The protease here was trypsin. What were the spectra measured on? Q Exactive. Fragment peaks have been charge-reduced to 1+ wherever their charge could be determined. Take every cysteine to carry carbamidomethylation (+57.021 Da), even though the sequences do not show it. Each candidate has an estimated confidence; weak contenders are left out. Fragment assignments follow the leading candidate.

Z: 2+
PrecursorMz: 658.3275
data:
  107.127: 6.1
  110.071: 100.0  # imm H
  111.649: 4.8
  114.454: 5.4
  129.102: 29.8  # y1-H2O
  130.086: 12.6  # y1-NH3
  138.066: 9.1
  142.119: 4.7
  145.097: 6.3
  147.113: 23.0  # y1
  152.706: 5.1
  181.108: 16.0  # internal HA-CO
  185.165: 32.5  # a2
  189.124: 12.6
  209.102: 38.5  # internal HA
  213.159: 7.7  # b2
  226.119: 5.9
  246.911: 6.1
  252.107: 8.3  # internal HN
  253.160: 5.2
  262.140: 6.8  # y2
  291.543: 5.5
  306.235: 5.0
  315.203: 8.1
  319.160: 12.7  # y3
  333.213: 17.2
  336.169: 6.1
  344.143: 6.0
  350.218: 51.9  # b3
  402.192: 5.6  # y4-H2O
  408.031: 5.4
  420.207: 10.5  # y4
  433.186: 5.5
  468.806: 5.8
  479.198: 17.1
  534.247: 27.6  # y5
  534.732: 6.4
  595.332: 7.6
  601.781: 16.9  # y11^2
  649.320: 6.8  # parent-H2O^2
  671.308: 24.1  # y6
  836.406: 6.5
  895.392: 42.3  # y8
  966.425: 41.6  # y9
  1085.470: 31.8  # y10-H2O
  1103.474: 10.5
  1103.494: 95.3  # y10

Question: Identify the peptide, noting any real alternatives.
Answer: IVHASHHNTGDK
Confidence: 0.99

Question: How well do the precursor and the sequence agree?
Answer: By calculation the m/z is 658.3287, which means an error of -1.9 ppm.

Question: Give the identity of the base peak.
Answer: Identity of m/z 110.071: imm H - the immonium ion of histidine.

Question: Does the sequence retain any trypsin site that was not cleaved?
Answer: None.

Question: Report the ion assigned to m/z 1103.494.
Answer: The m/z 1103.494 peak is y10, meaning the last 10 residues (HASHHNTGDK), charge 1+.